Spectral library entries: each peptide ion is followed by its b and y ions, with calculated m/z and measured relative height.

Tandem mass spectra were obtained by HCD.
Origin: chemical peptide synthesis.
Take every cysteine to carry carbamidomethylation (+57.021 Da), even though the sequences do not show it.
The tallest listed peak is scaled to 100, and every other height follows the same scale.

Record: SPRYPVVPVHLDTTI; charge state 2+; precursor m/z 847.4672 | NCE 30
```
- 233.150/4 y(2)
- 341.193/8 b(3)
- 448.753/17 b(8)++
- 504.257/7 b(4)
- 562.308/17 y(5)
- 566.817/84 b(10)++
- 623.359/38 b(11)++
- 680.872/90 b(12)++
- 699.367/27 y(6)
- 700.378/28 b(6)
- 731.396/30 b(13)++
- 781.920/20 b(14)++
- 799.446/100 b(7)
- 803.951/4 y(14)++
- 895.488/39 y(8)
- 896.499/12 b(8)
- 994.557/6 y(9)
- 995.567/75 b(9)
- 1132.626/18 b(10)
```

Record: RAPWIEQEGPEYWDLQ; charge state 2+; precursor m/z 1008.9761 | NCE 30
```
- 147.076/100 y(1)
- 228.146/48 b(2)
- 260.160/74 y(2)
- 325.198/2 b(3)
- 375.187/12 y(3)
- 505.756/1 b(8)++
- 511.278/28 b(4)
- 534.267/5 b(9)++
- 561.267/17 y(4)
- 582.793/4 b(10)++
- 624.362/65 b(5)
- 647.315/21 b(11)++
- 724.330/5 y(5)
- 728.846/10 b(12)++
- 753.404/52 b(6)
- 821.886/9 b(13)++
- 879.400/9 b(14)++
- 881.463/34 b(7)
- 935.942/7 b(15)++
- 950.425/6 y(7)
- 1007.447/5 y(8)
- 1010.505/64 b(8)
- 1067.527/49 b(9)
- 1164.580/3 b(10)
- 1293.622/74 b(11)
- 1456.686/38 b(12)
- 1642.765/9 b(13)
- 1757.792/21 b(14)
- 1870.876/4 b(15)
```

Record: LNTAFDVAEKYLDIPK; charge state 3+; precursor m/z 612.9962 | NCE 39
```
- 147.113/35 y(1)
- 228.134/25 b(2)
- 244.166/100 y(2)
- 329.182/5 b(3)
- 357.250/15 y(3)
- 472.277/4 y(4)
- 538.803/4 y(9)++
- 585.361/6 y(5)
- 588.337/6 y(10)++
- 645.851/7 y(11)++
- 719.385/7 y(12)++
- 748.424/10 y(6)
- 754.903/5 y(13)++
- 805.427/5 y(14)++
- 876.519/6 y(7)
- 1005.562/5 y(8)
- 1076.599/8 y(9)
- 1175.667/3 y(10)
- 1290.694/4 y(11)
- 1437.762/2 y(12)
```

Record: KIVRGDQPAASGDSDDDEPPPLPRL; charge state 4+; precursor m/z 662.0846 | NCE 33
```
- 132.102/9 y(1)
- 242.186/4 b(2)
- 298.200/11 y(5)++
- 346.726/81 y(6)++
- 385.256/16 y(3)
- 395.253/100 y(7)++
- 399.235/5 b(7)++
- 447.761/3 b(8)++
- 483.280/11 b(9)++
- 518.799/12 b(10)++
- 562.315/3 b(11)++
- 590.825/3 b(12)++
- 595.393/77 y(5)
- 648.339/21 b(13)++
- 669.404/16 b(6)
- 691.855/10 b(14)++
- 692.445/92 y(6)
- 749.368/11 b(15)++
- 789.498/57 y(7)
- 797.463/23 b(7)
- 806.882/7 b(16)++
- 864.395/18 b(17)++
- 928.917/17 b(18)++
- 965.553/11 b(9)
- 1036.590/13 b(10)
- 1123.622/5 b(11)
```

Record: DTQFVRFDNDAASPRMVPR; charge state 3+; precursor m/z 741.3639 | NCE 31
```
- 175.119/9 y(1)
- 217.082/3 b(2)
- 272.172/7 y(2)
- 345.140/5 b(3)
- 371.240/1 y(3)
- 378.221/5 y(6)++
- 421.737/3 y(7)++
- 457.255/2 y(8)++
- 492.209/5 b(4)
- 492.774/100 y(9)++
- 502.281/4 y(4)
- 550.287/2 y(10)++
- 562.262/1 b(9)++
- 591.277/1 b(5)
- 607.309/24 y(11)++
- 619.775/3 b(10)++
- 655.294/2 b(11)++
- 664.822/4 y(12)++
- 747.378/4 b(6)
- 816.407/2 y(14)++
- 860.906/1 b(15)++
- 865.941/1 y(15)++
- 894.447/3 b(7)
- 926.426/1 b(16)++
- 975.960/5 b(17)++
- 1009.474/7 b(8)
- 1024.486/3 b(18)++
- 1123.517/3 b(9)
- 1238.544/18 b(10)
- 1309.581/1 b(11)
- 1380.618/1 b(12)
- 1467.650/1 b(13)
```

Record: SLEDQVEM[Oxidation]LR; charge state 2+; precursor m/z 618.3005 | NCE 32
```
- 175.119/20 y(1)
- 201.123/100 b(2)
- 288.203/16 y(2)
- 330.166/14 b(3)
- 396.208/2 y(6)++
- 435.238/24 y(3)
- 445.193/10 b(4)
- 453.721/1 y(7)++
- 518.242/1 y(8)++
- 564.281/90 y(4)
- 573.251/5 b(5)
- 574.784/1 y(9)++
- 663.349/61 y(5)
- 672.320/3 b(6)
- 791.408/31 y(6)
- 906.435/59 y(7)
- 948.398/1 b(8)
- 1035.478/62 y(8)
```

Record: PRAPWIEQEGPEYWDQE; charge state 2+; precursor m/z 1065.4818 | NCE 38
```
- 148.060/13 y(1)
- 254.161/84 b(2)
- 276.119/29 y(2)
- 325.198/35 b(3)
- 391.146/13 y(3)
- 489.761/5 b(8)++
- 554.283/5 b(9)++
- 577.225/7 y(4)
- 582.793/11 b(10)++
- 608.330/53 b(5)
- 631.320/5 b(11)++
- 695.841/10 b(12)++
- 721.414/64 b(6)
- 850.457/100 b(7)
- 978.516/37 b(8)
- 1107.558/79 b(9)
- 1164.580/77 b(10)
- 1390.675/89 b(12)
- 1553.738/18 b(13)
- 1854.845/13 b(15)
```

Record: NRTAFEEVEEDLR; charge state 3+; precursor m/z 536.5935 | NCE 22
```
- 175.119/7 y(1)
- 266.640/1 y(4)++
- 271.151/3 b(2)
- 288.203/15 y(2)
- 295.656/2 b(5)++
- 331.161/9 y(5)++
- 360.177/13 b(6)++
- 372.199/2 b(3)
- 380.695/25 y(6)++
- 403.230/15 y(3)
- 424.698/42 b(7)++
- 443.236/16 b(4)
- 445.217/4 y(7)++
- 474.233/24 b(8)++
- 509.738/2 y(8)++
- 532.273/48 y(4)
- 538.754/10 b(9)++
- 583.272/1 y(9)++
- 590.305/25 b(5)
- 603.275/2 b(10)++
- 660.789/2 b(11)++
- 661.315/100 y(5)
- 719.347/25 b(6)
- 747.365/1 y(12)++
- 760.384/27 y(6)
- 848.390/63 b(7)
- 889.426/11 y(7)
- 947.458/12 b(8)
- 1018.469/1 y(8)
- 1076.501/1 b(9)
```

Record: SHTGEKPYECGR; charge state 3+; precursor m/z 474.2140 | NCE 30
```
- 225.098/79 b(2)
- 326.146/8 b(3)
- 391.169/34 y(6)++
- 392.171/6 y(3)
- 455.216/15 y(7)++
- 521.214/27 y(4)
- 548.248/23 y(9)++
- 598.772/69 y(10)++
- 640.305/6 b(6)
- 684.277/32 y(5)
- 781.330/100 y(6)
```